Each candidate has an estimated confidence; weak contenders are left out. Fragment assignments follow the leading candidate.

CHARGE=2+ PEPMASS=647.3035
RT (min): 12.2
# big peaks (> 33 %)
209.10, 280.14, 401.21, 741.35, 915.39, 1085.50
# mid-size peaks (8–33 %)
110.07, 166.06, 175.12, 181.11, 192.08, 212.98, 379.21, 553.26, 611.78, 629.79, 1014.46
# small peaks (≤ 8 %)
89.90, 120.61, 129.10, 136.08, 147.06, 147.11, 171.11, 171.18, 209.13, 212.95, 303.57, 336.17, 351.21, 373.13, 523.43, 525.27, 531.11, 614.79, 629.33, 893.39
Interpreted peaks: [(110.07, "imm(H)"), (171.11, "internal-AV"), (175.12, "y1+"), (181.11, "a2+"), (209.10, "b2+"), (280.14, "b3+"), (351.21, "a4+"), (379.21, "b4+"), (401.21, "y3+"), (553.26, "b5+"), (611.78, "y10++"), (741.35, "y6+"), (893.39, "b8+"), (915.39, "y7+"), (1014.46, "y8+"), (1085.50, "y9+")]
Ranked matches:
1) AHAVC[Propionamide]PQDPER | 0.99
Modifications: propionamide on C5; Elemental formula: C53H84N18O18S; Cleavages seen: 7 of 10; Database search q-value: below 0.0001; Protein match: Carboxylic ester hydrolase (CES3, F1MI11); Residues: 96-106; Organism: Bos taurus; Residues the ladder does not order: P6-D8, P9-E10

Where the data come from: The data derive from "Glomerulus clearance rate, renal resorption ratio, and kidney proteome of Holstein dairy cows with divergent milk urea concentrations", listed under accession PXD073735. The sample was sourced from Bos taurus. Recorded for this sample: strain: German Holstein; material: kidney cortex and medulla; medium: total mixed ration, 15% crude protein. Proteolysis: trypsin. Acquisition was done on Q Exactive HF.